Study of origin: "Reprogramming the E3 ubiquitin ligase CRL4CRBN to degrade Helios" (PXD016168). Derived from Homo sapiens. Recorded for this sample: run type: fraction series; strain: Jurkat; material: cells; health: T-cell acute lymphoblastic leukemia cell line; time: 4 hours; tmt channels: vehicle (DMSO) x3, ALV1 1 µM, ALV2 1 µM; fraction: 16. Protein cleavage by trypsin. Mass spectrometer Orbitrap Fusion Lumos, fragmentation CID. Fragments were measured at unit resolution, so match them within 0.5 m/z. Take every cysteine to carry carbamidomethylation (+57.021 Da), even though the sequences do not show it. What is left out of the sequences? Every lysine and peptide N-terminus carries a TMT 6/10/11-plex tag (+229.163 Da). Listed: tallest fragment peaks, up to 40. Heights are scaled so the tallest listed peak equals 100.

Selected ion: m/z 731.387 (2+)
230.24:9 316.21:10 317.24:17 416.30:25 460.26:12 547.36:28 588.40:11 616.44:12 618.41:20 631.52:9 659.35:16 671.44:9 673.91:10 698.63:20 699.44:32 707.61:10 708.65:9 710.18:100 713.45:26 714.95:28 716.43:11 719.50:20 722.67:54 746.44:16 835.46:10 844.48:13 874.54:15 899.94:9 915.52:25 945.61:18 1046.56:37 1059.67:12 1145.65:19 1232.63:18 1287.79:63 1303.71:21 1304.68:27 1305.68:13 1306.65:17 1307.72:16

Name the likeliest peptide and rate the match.
SVMAQQANIDR [0.99]

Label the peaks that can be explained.
- 317.24: b1
- 416.30: b2
- 547.36: b3
- 588.40: y5
- 618.41: b4
- 699.44: y6-NH3
- 716.43: y6
- 722.67: prec-H2O 2+
- 746.44: b5
- 844.48: y7
- 874.54: b6
- 915.52: y8
- 945.61: b7
- 1046.56: y9
- 1059.67: b8
- 1145.65: y10
- 1287.79: b10

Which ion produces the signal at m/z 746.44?
m/z 746.44 is assigned as b5, that is, the first 5 residues (SVMAQ), charge 1+.

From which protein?
Nonsense-mediated mRNA decay factor SMG7 (SMG7, Q92540), residues 882 to 892.

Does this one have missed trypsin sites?
Zero.

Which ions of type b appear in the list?
b1, b2, b3, b4, b5, b6, b7, b8 and b10.